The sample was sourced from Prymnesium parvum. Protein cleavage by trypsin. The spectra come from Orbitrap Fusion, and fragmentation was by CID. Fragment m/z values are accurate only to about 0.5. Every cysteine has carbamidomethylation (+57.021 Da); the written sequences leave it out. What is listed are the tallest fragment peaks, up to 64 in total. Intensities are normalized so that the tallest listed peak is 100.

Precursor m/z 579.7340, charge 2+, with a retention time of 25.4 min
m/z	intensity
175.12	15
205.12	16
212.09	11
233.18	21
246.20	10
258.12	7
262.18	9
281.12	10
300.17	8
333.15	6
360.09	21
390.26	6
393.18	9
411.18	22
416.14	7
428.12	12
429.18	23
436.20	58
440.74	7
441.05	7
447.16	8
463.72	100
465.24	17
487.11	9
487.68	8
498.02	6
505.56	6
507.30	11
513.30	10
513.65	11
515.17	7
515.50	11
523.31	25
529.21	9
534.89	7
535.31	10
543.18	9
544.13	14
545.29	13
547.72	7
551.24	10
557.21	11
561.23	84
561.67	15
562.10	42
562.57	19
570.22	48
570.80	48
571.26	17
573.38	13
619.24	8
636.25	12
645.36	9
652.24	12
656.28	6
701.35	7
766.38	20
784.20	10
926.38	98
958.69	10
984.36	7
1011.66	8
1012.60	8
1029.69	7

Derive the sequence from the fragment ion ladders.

For precursor m/z 579.7340 and charge 2+: neutral mass 1157.453 Da.

y-ion ladder, read starting at the C-terminus, from H2O plus a proton (19.018):
y1 175.12: +156.10 = R
y2 246.20: +71.08 = A
y3 360.09: +113.89 = N
y4 523.31: +163.22 = Y
y5 652.24: +128.93 = E
y6 766.38: +114.14 = N
y7 926.38: +160.00 = C(+57.02)
Intact peptide (MH+) less the final y ion: 232.08 = a gap that may be M + T (this step gives no order)

b ladder (N-terminus first), start = proton (1.007):
b2 233.18: +232.17 = a gap that may be M + T (this step gives no order)
b3 393.18: +160.00 = C(+57.02)
b4 507.30: +114.12 = N
b5 636.25: +128.95 = E
b? 984.36: +348.11 = unidentified residues
Remaining mass between the last b ion and MH+ - H2O: 156.09 = R

Together the steps give [232.17]CNEYNAR, with each open stretch written as its mass.

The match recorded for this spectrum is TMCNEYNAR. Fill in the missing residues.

- TM: calculated 232.088, observed 232.17
The peptide's calculated mass is 1157.459 Da.

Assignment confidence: very high
Ion assignments:
175.12	y1
205.12	a2
233.18	b2
246.20	y2
262.18	y4++
360.09	y3
393.18	b3
463.72	y7++
507.30	b4
523.31	y4
529.21	y8++
570.80	precursor-H2O++
619.24	b5-NH3
636.25	b5
652.24	y5
766.38	y6
926.38	y7
984.36	b8